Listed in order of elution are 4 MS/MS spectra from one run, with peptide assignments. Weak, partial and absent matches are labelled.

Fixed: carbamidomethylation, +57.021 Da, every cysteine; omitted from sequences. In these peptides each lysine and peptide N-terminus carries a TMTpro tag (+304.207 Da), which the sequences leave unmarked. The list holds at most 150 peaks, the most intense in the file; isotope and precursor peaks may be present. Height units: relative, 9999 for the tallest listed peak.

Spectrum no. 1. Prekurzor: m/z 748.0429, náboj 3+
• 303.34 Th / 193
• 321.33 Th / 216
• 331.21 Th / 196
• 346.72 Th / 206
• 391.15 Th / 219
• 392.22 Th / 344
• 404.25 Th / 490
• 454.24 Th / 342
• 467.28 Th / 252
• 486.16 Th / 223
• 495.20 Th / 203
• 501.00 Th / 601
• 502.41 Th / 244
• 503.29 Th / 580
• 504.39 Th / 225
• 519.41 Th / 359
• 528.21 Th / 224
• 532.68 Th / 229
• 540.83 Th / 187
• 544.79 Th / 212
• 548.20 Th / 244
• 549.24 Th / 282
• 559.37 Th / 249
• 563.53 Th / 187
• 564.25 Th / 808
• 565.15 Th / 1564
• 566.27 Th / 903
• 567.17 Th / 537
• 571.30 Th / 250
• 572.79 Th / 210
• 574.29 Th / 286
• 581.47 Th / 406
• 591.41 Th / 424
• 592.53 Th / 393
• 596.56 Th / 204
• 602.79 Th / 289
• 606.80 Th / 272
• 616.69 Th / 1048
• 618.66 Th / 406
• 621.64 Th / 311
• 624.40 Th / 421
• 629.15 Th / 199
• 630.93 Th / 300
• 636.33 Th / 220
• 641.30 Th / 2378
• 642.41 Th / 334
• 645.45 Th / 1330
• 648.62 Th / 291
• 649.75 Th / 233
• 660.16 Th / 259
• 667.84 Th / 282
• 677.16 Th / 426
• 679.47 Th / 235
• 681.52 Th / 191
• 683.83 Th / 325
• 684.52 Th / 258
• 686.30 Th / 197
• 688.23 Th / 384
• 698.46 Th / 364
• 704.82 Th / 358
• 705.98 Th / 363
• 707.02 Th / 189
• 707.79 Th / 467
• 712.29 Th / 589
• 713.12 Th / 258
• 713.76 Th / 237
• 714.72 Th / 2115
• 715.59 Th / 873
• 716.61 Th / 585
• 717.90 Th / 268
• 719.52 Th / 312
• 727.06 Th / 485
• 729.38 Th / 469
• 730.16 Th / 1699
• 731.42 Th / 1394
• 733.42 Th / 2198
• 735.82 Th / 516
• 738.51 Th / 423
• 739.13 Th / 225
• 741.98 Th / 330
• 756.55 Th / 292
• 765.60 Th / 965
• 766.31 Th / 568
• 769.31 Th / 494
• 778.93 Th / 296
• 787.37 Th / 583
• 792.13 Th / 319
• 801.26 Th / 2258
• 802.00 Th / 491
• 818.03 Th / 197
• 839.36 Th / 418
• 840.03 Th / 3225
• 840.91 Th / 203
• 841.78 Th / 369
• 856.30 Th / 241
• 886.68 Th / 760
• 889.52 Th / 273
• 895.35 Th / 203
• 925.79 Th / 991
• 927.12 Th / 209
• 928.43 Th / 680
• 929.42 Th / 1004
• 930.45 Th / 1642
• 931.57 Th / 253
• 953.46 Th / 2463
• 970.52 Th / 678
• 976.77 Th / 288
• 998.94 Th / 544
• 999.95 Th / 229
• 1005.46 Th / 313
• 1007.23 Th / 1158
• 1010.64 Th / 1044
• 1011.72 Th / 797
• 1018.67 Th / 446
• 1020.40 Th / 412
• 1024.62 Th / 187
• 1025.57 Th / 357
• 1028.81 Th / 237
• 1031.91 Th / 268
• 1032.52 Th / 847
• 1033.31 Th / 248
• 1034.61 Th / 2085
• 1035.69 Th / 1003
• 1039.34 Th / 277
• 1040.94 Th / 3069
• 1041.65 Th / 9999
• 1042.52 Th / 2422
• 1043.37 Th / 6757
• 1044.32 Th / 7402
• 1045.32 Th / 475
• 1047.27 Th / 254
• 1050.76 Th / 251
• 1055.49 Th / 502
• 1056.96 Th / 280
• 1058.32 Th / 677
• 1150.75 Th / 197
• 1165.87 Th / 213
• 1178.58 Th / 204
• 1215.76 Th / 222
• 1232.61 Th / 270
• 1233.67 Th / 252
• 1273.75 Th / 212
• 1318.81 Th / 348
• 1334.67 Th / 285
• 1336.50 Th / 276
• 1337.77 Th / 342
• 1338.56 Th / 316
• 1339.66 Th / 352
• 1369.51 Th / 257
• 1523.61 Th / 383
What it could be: {"SGDRGETGPAGPSGAP[+15.9949]GPAGAR": "likely"}
Fragment ions: [(392.22, "b_1"), (528.21, "y_6"), (564.25, "b_3"), (616.69, "b_10++"), (641.30, "y_7"), (642.41, "y_7 M+1"), (645.45, "b_11++"), (712.29, "y_8"), (713.12, "y_8 M+1"), (733.42, "y_17++"), (769.31, "y_9"), (801.26, "b_15++"), (840.03, "y_19++"), (925.79, "y_21++ or b_18-H2O++"), (953.46, "y_11"), (1010.64, "y_12"), (1011.72, "y_12 M+1"), (1034.61, "b_21++"), (1178.58, "y_14"), (1232.61, "b_10"), (1233.67, "b_10 M+1")]

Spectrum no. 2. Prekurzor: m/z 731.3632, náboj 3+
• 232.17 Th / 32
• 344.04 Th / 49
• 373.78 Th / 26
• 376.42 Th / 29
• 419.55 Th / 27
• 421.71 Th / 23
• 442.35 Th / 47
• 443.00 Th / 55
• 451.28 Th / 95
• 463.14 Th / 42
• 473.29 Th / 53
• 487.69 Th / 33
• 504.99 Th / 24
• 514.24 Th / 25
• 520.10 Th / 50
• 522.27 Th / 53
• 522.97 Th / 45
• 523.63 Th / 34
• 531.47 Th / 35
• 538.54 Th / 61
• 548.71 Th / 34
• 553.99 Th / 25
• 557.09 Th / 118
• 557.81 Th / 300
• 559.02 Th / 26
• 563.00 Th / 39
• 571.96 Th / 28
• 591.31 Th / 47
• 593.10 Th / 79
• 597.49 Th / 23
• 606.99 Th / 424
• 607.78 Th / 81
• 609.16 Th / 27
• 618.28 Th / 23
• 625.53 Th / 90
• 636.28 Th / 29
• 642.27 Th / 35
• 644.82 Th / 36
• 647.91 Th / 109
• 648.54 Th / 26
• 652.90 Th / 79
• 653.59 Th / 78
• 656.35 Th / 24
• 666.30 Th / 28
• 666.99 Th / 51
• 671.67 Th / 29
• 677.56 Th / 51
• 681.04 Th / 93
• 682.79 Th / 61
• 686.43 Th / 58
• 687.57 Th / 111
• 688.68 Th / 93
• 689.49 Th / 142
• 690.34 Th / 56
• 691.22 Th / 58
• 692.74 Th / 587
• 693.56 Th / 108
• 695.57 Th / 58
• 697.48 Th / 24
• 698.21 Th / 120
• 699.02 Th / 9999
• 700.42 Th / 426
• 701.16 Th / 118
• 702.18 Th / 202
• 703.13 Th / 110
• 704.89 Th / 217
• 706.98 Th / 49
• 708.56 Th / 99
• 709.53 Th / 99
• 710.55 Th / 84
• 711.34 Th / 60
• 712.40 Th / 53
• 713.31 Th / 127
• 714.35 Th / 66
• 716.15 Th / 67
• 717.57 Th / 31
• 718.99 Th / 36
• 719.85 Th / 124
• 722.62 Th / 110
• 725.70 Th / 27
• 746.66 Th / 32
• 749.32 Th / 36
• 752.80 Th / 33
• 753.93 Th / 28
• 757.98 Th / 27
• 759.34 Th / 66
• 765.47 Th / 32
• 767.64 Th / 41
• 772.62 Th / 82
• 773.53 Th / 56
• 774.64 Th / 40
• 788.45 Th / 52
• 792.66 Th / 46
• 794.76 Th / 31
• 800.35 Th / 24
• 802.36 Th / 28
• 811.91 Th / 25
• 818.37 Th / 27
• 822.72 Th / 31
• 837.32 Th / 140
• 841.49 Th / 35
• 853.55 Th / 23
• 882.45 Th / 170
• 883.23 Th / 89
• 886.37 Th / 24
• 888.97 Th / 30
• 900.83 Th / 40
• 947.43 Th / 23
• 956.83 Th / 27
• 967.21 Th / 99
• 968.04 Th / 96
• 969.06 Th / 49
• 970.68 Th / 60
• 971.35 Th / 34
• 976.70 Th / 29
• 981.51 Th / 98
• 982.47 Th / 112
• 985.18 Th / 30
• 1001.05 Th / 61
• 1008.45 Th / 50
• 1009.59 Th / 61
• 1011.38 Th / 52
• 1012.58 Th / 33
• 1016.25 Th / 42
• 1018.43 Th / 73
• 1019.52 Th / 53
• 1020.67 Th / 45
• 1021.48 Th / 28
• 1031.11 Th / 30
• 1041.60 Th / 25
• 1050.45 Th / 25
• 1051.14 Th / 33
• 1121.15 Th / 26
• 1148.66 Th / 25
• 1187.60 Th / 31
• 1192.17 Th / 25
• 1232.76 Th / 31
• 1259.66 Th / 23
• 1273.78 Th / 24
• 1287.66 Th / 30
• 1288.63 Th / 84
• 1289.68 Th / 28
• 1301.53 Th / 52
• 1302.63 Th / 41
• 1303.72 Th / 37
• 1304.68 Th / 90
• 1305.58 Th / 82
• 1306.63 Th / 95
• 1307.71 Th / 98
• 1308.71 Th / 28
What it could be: {"VRPASS[+79.9663]AASVYAGAGGSGSR": "long shot", "VRPASSAAS[+79.9663]VYAGAGGSGSR": "long shot", "VRPAS[+79.9663]SAASVYAGAGGSGSR": "long shot"}
The doubt is over which residue is modified.
Fragment ions under the best match: [(557.81, "b_9-H3PO4++"), (606.99, "b_10-H3PO4++"), (699.02, "parent-H3PO4+++"), (700.42, "a_4"), (702.18, "y_9-NH3"), (703.13, "y_9-NH3 M+1")]

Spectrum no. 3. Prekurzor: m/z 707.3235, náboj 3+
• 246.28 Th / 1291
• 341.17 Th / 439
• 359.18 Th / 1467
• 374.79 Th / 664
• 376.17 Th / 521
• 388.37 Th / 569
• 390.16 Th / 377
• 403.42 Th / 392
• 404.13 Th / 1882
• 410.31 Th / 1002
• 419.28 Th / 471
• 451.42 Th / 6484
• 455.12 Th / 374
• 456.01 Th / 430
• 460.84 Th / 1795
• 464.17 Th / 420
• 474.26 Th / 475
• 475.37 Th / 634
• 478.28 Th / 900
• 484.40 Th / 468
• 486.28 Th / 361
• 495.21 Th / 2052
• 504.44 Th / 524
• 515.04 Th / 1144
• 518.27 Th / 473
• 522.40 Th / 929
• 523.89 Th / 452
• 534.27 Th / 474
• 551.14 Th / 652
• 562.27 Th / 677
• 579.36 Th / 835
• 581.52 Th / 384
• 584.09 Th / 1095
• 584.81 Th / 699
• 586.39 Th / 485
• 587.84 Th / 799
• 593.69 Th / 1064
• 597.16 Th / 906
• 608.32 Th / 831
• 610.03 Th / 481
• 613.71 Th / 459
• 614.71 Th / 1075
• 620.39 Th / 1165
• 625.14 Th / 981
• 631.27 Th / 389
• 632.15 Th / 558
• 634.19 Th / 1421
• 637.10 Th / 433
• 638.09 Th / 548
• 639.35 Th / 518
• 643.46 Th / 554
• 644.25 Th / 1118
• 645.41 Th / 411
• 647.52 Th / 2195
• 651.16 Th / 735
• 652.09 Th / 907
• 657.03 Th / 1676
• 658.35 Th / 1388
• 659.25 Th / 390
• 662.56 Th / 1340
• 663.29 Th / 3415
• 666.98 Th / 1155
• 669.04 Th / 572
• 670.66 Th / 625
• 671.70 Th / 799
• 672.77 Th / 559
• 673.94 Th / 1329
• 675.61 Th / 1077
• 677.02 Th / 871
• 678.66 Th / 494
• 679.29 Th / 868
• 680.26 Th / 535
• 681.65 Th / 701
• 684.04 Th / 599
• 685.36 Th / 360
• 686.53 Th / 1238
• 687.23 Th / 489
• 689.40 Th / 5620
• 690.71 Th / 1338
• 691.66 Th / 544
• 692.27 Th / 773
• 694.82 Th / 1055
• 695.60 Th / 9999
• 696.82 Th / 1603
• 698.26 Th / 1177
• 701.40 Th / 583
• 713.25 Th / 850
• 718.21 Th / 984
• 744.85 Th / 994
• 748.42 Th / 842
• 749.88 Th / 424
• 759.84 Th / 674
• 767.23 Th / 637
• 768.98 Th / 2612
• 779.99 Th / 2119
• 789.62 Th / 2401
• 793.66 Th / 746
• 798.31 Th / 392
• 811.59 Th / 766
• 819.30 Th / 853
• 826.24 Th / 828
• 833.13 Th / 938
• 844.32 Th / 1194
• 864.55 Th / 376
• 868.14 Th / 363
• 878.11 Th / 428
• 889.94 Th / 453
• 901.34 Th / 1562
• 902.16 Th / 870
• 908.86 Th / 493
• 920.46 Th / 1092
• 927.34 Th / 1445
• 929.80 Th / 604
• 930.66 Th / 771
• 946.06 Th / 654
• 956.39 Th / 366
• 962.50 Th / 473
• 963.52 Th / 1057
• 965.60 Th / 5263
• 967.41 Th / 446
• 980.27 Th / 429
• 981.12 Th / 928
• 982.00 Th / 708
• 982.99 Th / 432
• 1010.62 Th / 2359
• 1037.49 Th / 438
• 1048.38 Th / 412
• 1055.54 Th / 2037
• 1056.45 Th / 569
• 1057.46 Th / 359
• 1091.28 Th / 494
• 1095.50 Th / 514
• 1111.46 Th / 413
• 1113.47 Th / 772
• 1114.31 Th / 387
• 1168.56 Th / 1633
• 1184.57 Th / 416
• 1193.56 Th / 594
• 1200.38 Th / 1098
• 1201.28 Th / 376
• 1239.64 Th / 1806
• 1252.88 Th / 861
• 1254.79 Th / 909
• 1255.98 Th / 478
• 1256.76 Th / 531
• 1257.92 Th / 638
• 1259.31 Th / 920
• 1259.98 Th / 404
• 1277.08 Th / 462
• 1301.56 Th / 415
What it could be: {"TVENATSGETLEENGAGD and a sodium ion in place of a proton (+21.982 Da), position not fixed by the fragments": "toss-up"}
Fragment ions: [(584.09, "y_6"), (634.19, "b_3"), (695.60, "b_11-H2O++"), (713.25, "y_7"), (748.42, "b_4"), (768.98, "b_12++"), (819.30, "b_5"), (826.24, "y_8"), (844.32, "b_13++"), (901.34, "b_14++"), (920.46, "b_6"), (927.34, "y_9"), (965.60, "b_16++"), (1113.47, "y_11"), (1114.31, "y_11 M+1"), (1193.56, "b_9"), (1200.38, "y_12"), (1201.28, "y_12 M+1"), (1301.56, "y_13")]

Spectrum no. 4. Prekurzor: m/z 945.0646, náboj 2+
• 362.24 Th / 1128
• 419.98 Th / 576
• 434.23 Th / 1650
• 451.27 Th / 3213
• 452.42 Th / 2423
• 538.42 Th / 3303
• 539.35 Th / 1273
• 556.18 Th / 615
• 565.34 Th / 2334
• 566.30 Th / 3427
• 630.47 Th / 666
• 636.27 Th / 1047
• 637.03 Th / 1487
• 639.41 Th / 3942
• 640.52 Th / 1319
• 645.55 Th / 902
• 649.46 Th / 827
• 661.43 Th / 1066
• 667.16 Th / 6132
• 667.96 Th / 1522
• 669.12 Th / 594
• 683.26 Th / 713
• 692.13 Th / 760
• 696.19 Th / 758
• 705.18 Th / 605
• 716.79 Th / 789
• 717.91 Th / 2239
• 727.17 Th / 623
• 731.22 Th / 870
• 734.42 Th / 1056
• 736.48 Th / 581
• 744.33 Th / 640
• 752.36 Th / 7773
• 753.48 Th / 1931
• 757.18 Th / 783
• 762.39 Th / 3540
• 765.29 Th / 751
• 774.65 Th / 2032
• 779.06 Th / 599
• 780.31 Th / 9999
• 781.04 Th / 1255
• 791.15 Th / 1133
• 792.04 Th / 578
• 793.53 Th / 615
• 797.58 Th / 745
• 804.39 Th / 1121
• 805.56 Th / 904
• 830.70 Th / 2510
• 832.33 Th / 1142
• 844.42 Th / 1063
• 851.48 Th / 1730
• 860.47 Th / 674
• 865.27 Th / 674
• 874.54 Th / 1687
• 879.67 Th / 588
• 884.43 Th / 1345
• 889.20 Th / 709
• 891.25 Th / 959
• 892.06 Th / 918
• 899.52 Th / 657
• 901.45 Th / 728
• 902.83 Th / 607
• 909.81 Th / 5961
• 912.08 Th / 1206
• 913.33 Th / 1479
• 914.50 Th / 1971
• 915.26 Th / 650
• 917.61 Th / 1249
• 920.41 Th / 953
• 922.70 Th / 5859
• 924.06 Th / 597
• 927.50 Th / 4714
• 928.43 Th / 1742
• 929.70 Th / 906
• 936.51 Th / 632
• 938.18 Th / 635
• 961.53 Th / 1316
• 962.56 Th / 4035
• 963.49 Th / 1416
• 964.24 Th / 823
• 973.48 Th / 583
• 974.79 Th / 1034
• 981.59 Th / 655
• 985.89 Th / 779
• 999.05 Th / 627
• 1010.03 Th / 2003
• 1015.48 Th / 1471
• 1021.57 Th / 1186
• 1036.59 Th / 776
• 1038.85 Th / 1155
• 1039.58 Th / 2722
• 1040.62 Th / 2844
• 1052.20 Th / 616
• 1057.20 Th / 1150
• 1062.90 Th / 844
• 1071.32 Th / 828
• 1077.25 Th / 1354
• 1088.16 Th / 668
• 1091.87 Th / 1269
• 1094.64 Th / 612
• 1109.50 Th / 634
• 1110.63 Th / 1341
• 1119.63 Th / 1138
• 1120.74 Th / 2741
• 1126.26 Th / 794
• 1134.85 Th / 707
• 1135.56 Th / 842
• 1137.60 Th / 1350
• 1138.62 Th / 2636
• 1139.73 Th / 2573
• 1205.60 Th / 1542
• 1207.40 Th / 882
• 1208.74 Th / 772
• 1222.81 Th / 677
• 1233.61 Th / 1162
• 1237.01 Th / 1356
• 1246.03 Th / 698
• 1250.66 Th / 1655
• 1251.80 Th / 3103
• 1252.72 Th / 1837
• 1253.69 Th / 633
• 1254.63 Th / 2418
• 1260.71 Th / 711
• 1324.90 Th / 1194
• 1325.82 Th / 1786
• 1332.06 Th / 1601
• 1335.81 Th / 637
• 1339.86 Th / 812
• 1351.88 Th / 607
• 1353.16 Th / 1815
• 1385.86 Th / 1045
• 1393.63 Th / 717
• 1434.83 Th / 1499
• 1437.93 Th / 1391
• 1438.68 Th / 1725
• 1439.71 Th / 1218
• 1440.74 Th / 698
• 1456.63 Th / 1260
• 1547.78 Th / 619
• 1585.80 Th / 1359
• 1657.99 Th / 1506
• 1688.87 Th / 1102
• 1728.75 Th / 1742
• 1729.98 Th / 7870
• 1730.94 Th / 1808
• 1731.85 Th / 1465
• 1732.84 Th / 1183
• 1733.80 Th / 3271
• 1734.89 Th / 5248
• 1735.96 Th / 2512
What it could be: {"FLAS[+27.9949]VSTVLTSK": "long shot", "FIAS[+27.9949]VSTVLTSK": "long shot", "FLASVST[+27.9949]VLTSK": "long shot"}
Fragment ions under the best match: [(434.23, "y_1-NH3"), (451.27, "y_1"), (538.42, "y_2"), (539.35, "y_2 M+1"), (565.34, "b_2"), (636.27, "b_3"), (639.41, "y_3"), (640.52, "y_3 M+1"), (752.36, "y_4"), (753.48, "y_4 M+1"), (832.33, "b_5-H2O"), (851.48, "y_5"), (1039.58, "y_7"), (1119.63, "b_8-H2O"), (1137.60, "b_8"), (1138.62, "y_8"), (1250.66, "b_9"), (1324.90, "y_10"), (1351.88, "b_10"), (1437.93, "y_11"), (1438.68, "b_11"), (1439.71, "b_11 M+1")]

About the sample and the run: Sampled organism(s): Mus musculus. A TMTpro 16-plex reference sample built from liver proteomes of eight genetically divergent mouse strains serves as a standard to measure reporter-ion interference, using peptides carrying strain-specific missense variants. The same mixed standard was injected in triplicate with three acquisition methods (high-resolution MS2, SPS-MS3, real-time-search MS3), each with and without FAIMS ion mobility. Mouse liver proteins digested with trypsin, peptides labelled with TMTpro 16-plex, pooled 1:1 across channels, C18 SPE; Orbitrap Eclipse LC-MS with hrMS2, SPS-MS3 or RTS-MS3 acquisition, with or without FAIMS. Sample details: material: liver; mixed channels: liver from 8 mouse strains (129S1/SvImJ, A/J, C57BL/6J, CAST/EiJ, NOD/ShiLtJ, NZO/HlLtJ, PWK/PhJ, WSB/EiJ). The proteins underwent trypsin digestion. Spectra were acquired by CID fragmentation; the instrument was Orbitrap Eclipse. Fragments were measured at unit resolution, so match them within 0.5 m/z.